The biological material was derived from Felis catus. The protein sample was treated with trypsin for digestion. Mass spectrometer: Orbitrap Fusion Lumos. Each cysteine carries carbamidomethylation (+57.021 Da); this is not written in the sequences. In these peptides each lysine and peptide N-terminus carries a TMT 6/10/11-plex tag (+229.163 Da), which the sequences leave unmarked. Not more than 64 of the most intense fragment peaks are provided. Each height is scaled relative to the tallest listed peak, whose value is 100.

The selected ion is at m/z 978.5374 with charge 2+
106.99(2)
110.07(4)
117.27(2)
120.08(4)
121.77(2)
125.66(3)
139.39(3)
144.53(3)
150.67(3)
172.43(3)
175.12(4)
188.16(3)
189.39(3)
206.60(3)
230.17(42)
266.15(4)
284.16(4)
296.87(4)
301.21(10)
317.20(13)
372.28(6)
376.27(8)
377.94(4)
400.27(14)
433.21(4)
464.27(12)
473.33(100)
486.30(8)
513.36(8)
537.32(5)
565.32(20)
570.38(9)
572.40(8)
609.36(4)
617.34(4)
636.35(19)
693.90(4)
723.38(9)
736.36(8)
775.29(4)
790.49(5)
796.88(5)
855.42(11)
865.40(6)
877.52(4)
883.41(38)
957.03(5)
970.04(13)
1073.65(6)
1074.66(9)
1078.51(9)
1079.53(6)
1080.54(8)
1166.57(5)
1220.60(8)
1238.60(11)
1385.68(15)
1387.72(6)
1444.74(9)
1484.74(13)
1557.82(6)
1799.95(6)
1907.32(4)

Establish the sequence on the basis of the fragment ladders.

From precursor m/z 978.5374 and charge 2+, the neutral mass comes to 1955.060 Da.

Beginning at water plus a proton (19.018), read the y ions from the C-terminus:
y1 376.27: +357.25 = K(+229.16)
y2 473.33: +97.06 = P
y3 572.40: +99.07 = V
y5 790.49: +218.09 = perhaps A + F, or A + M(+15.99), or M + S (order unknown)
y6 877.52: +87.03 = S
y8 1073.65: +196.13 = perhaps P + V (order unknown)
Gap between the last y ion and the whole peptide (MH+): 882.42 = a stretch that the mass alone does not identify

b ladder, starting at 1.007 for a proton, read from the N-terminus:
b1 317.20: +316.19 = S with the terminal +229.16
b2 464.27: +147.07 = F
b3 565.32: +101.05 = T
b4 636.35: +71.03 = A
b5 723.38: +87.03 = S
b6 883.41: +160.03 = C(+57.02)
b8 1079.53: +196.12 = perhaps P + V (order unknown)
b9 1166.57: +87.04 = S

Reading, N- to C-terminus: SFTASC(196.12 Da)S(218.09 Da)VPK (unresolved stretches are given as masses).

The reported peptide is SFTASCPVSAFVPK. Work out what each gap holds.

196.12 Da is PV, whose residues add up to 196.121.
218.09 Da is AF, whose residues add up to 218.106.
Total: 1955.059 Da calculated, 1955.060 Da from the precursor.

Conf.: 99%
Annotated peaks:
120.08: immonium F
230.17: intact tag
266.15: int PVS-H2O
284.16: int PVS
317.20: b1+
376.27: y1+
464.27: b2+
473.33: y2+
537.32: y8++
565.32: b3+
572.40: y3+
617.34: y9++
636.35: b4+
723.38: b5+
790.49: y5+
855.42: a6+
865.40: b6-H2O+
877.52: y6+
883.41: b6+
1073.65: y8+
1079.53: b8+
1080.54: b8+ 13C
1166.57: b9+
Further peaks fit a co-eluting peptide: AVLGPLVGAVDQGTSSTR [z=2] - y1+ 175.12, b2+ 400.27, b3+ 513.36, b4+ 570.38, y7+ 736.36, y11+ 1078.51, y14+ 1387.72, y15+ 1444.74, y16+ 1557.82